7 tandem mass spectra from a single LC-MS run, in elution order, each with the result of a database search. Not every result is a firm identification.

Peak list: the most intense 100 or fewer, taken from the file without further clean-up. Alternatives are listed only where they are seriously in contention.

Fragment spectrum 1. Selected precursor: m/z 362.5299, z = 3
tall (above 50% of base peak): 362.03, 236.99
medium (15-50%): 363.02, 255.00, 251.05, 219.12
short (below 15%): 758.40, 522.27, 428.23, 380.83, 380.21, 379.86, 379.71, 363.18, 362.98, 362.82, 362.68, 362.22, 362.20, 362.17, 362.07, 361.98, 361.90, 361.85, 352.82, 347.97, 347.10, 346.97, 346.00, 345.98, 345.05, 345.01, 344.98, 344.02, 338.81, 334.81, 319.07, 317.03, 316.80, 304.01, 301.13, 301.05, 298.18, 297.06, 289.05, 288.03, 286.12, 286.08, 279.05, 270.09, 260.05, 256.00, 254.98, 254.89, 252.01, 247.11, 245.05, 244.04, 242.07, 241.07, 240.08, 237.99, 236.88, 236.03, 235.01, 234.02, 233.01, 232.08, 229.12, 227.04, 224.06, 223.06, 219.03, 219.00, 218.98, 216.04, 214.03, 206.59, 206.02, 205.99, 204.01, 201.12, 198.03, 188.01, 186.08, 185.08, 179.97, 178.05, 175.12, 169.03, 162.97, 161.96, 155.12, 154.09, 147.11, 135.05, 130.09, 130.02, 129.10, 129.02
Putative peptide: unknown

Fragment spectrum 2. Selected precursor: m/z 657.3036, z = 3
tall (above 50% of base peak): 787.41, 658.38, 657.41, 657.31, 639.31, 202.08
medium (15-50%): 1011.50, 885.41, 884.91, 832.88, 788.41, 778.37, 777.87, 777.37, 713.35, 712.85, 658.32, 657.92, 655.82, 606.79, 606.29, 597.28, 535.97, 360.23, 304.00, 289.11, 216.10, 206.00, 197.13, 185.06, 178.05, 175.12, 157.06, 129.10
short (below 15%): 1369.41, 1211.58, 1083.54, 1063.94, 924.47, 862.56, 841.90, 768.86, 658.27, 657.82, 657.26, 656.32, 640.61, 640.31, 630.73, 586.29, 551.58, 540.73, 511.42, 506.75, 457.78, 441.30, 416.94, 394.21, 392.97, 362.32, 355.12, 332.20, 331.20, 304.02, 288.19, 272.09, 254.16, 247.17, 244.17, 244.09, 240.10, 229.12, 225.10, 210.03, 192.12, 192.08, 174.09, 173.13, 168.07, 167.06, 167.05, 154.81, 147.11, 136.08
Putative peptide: SNSQENVEASHPSQDGKR
Probability: 0.99
Mods: none
Chemical formula: C77H124N28O33
Share of listed intensity explained: 42%
Organism: Homo sapiens
Residues the ladder does not order: S1-N2, N6-V7, E8-A9, P12-D15, G16-K17
Marked peaks: 174.09 a2, 175.12 y1, 185.06 b2-NH3, 202.08 b2, 216.10 int SQ, 225.10 int SH, 229.12 int VE, 244.09 int EN, 272.09 b3-NH3, 289.11 b3, 360.23 y3, 394.21 y7^2, 597.28 y11-H2O^2, 606.29 y11^2, 606.79 y11^2 13C, 712.85 y13^2, 713.35 y13^2 13C, 777.37 y14^2, 777.87 y14^2 13C, 778.37 y14^2 13C2, 787.41 y7, 788.41 y7 13C, 832.88 y15-NH3^2, 884.91 y16^2, 885.41 y16^2 13C, 924.47 y8, 1011.50 y9, 1211.58 y11

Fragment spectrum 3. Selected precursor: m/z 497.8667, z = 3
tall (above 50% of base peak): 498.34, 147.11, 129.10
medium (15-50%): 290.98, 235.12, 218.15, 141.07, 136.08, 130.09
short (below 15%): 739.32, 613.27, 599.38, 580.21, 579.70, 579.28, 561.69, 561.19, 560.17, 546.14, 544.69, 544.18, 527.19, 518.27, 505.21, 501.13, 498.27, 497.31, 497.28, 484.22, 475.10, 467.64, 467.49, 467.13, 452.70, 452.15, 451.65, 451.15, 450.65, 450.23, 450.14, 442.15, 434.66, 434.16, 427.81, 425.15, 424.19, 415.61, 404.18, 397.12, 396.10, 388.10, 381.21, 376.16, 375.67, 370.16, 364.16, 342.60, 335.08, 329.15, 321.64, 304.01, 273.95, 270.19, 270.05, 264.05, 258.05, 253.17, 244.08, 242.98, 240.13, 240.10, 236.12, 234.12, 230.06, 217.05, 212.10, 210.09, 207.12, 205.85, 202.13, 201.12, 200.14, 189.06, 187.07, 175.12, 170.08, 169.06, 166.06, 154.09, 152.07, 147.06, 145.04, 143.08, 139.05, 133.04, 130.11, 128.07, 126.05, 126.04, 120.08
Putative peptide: unassigned

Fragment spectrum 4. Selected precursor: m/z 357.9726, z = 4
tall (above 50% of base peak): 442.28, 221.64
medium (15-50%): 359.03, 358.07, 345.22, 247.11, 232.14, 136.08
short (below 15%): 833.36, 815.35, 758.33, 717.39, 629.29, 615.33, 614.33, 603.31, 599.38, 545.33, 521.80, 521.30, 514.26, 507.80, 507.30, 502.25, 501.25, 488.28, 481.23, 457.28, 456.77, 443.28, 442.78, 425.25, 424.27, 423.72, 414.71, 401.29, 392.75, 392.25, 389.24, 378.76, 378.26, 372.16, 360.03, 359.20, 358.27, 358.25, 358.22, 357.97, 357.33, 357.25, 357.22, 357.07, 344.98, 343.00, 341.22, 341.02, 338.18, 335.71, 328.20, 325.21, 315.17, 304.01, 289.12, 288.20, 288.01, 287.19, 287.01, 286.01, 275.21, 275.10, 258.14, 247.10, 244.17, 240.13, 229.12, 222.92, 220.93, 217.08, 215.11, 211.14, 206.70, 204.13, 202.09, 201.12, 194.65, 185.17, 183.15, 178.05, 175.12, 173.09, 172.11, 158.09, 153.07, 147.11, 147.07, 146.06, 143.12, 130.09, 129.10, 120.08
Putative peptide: RLFRPIEELKK
Probability: 0.90
Mods: none
Chemical formula: C66H113N19O16
Share of listed intensity explained: 7%
Organism: Homo sapiens
Residues the ladder does not order: R1-R4
Marked peaks: 120.08 immonium F, 129.10 y1-H2O, 130.09 y1-NH3, 147.11 y1, 194.65 y3^2, 275.21 y2, 287.19 b4^2, 335.71 b5^2, 357.97 precursor^4, 392.25 b6^2, 392.75 b6^2 13C, 456.77 b7^2, 457.28 b7^2 13C, 521.30 b8^2, 521.80 b8^2 13C

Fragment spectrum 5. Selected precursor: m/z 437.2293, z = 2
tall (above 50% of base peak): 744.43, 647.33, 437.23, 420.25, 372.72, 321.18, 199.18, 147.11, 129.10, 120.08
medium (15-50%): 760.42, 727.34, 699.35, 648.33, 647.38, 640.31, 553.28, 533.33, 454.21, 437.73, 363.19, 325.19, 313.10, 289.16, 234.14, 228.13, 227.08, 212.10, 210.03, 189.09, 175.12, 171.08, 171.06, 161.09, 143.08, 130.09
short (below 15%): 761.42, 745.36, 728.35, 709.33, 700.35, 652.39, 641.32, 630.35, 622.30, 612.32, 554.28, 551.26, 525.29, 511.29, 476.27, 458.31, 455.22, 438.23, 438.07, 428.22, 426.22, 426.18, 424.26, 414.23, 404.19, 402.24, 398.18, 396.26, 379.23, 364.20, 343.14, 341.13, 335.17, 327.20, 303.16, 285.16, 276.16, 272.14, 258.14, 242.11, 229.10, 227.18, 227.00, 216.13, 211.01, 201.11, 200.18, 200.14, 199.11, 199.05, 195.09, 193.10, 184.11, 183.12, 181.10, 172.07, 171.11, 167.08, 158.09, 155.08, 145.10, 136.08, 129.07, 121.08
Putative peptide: none found

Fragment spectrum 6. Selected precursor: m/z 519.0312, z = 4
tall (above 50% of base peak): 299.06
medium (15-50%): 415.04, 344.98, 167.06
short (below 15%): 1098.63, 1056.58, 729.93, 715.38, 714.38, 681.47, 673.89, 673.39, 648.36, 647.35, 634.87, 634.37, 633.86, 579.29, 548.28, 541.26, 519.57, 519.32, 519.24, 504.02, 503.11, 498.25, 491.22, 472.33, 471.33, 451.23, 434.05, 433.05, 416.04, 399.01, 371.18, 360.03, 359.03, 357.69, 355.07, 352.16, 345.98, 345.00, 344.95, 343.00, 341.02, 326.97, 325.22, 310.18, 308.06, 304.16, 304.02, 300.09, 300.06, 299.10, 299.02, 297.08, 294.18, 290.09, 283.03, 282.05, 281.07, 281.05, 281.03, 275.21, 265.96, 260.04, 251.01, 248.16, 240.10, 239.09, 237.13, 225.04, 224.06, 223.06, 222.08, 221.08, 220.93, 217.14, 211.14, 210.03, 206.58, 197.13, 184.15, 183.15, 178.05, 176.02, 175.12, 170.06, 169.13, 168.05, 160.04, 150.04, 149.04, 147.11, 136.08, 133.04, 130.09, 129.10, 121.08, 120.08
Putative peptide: DVHVPVC(cam)PLC(cam)NTPIPVKK
Probability: 0.90
Mods: carbamidomethylation on C7 and carbamidomethylation on C10
Chemical formula: C92H153N25O25S2
Share of listed intensity explained: 6%
Organism: Homo sapiens
Residues the ladder does not order: D1-H3, P8-L9, C10-T12, P13-I14, P15-V16
Marked peaks: 129.10 y1-H2O, 130.09 y1-NH3, 133.04 immonium C(cam), 147.11 y1, 275.21 y2, 352.16 b3, 451.23 b4, 471.33 y4, 472.33 y4 13C, 548.28 b5, 633.86 y11^2, 634.37 y11^2 13C, 634.87 y11^2 13C2, 647.35 b6, 648.36 b6 13C, 681.47 y6, 1056.58 y9

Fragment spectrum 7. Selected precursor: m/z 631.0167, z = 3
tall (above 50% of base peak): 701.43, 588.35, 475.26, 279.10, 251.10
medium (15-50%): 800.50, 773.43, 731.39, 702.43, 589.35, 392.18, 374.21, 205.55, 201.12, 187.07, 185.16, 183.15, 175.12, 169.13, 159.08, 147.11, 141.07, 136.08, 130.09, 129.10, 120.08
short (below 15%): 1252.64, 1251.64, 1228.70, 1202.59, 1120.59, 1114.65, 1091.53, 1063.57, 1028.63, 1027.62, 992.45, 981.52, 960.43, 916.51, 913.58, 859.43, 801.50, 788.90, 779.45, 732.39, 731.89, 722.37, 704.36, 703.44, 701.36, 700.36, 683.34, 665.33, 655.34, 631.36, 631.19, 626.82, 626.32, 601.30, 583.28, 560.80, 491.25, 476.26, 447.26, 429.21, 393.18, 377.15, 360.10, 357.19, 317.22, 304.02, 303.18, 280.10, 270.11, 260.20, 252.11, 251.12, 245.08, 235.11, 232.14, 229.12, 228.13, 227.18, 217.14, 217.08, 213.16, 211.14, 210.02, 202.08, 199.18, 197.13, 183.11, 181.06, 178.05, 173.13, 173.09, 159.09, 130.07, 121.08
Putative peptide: DYLVTANSNLVIITAGAR
Probability: 0.99
Mods: none
Chemical formula: C83H139N23O27
Share of listed intensity explained: 56%
Organism: Homo sapiens
Residues the ladder does not order: D1-Y2, T5-A6, G16-A17
Marked peaks: 136.08 immonium Y, 173.09 int TA, 173.13 int VT-CO, 175.12 y1, 183.11 int VT-H2O, 185.16 int LV-CO, 199.18 int II-CO, 201.12 int VT, 202.08 int NS, 213.16 int LV, 227.18 int II, 228.13 int NL, 251.10 a2, 252.11 a2 13C, 279.10 b2, 280.10 b2 13C, 303.18 y3, 357.19 y4-NH3, 374.21 y4, 392.18 b3, 393.18 b3 13C, 429.21 int NSNL, 475.26 y5, 476.26 y5 13C, 491.25 b4, 588.35 y6, 589.35 y6 13C, 701.43 y7, 702.43 y7 13C, 703.44 y7 13C2, 800.50 y8, 801.50 y8 13C, 913.58 y9, 960.43 b9-H2O, 1027.62 y10, 1028.63 y10 13C, 1091.53 b10, 1114.65 y11, 1228.70 y12
Looks chimeric with: ADEDPIMGFHQMFLLK, 3+, precursor 631.31. Ions: 147.11 y1, 187.07 b2, 260.20 y2, 779.45 y6, 916.51 y7, 1063.57 y8, 1120.59 y9, 1251.64 y10

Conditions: Species of origin: Homo sapiens. Sample conditions: material: oocyte (single cell); time: germinal vesicle stage; treatment: none (immature). The enzyme used for digestion was trypsin. The spectra come from Q Exactive HF, and fragmentation was by HCD.